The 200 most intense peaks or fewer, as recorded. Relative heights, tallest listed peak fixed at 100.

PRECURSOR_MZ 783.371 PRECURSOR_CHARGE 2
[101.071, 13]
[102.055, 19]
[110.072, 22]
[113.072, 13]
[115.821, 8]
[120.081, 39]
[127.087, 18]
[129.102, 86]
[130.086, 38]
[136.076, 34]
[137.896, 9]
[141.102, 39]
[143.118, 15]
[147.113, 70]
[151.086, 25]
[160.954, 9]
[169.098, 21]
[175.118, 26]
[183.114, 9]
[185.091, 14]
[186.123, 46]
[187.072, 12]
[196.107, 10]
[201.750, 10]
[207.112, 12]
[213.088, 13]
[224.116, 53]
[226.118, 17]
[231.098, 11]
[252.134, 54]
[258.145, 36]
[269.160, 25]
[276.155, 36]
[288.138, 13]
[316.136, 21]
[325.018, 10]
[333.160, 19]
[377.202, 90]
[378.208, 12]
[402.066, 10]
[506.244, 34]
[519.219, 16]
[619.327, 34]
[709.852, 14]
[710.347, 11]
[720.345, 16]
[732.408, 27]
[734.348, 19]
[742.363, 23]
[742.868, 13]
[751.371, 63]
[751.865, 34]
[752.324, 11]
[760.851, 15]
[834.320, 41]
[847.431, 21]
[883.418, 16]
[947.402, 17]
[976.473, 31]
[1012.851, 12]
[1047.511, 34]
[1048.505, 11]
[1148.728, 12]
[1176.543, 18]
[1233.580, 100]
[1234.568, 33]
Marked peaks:
102.055: immonium E
129.102: y1-H2O
130.086: y1-NH3
147.113: y1
186.123: internal-KG
187.072: internal-GE
231.098: internal-ET
258.145: y2-H2O
269.160: b2-CH4SO
276.155: y2
316.136: b2-NH3
333.160: b2
377.202: y3
378.208: y3 isotope
506.244: y4
519.219: b4
619.327: y5
732.408: y6
751.371: prec-CH4SO++
834.320: b7
847.431: y7
947.402: b8
976.473: y8
1047.511: y9
1048.505: y9 isotope
1176.543: y10
1233.580: y11
Potential peptides:
- (cam)-M(ox)KGEAEDILETEK - 0.35
- M(ox)K(cam)GEAEDILETEK - 0.35
Same sequence; the site is what is uncertain.
Precursor neutral mass: 1564.727 Da

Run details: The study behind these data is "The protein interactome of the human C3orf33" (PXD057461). Sample from Homo sapiens. The sample: strain: U2OS; material: cells; genotype: stable expression of 3xFlag-tagged C3orf33; treatment: anti-Flag affinity purification; medium: DMEM high glucose with 10% FBS; extract: anti-Flag bead eluate (3xFlag peptide competition). The peptides come from proteins digested with trypsin. Which instrument? Q Exactive.